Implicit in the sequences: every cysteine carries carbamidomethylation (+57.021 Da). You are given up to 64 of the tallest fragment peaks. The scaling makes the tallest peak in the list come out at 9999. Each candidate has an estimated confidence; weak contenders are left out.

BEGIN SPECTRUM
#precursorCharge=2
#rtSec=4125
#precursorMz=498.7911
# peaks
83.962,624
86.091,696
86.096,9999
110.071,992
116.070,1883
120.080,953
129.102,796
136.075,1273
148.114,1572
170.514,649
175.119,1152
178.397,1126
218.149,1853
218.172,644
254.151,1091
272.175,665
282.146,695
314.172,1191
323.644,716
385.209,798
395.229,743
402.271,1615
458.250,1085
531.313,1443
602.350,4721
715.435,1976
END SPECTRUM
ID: [Gln->pyro-Glu]-QAVLAELAAK (0.99)
Mods: cyclisation to pyroglutamate on the N-terminus
Matched intensity: 66%
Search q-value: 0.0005
Protein match: Alanine aminotransferase 1 (GPT, P24298)
Location: 380-389
Neutral mass: 995.568 Da
Peak identities: 218.149: y2; 402.271: y4; 531.313: y5; 602.350: y6; 715.435: y7; 282.146: b3; 395.229: b4; 129.102: y1-H2O; 254.151: a3; 314.172: int LAE; 385.209: int AELA; 86.096: imm(L/I)

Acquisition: The sample was prepared from Homo sapiens. Recorded for this sample: material: facial skin (microdermabrasion sample). The peptides come from proteins digested with trypsin. Precursors were fragmented using HCD; instrument: Orbitrap Fusion Lumos.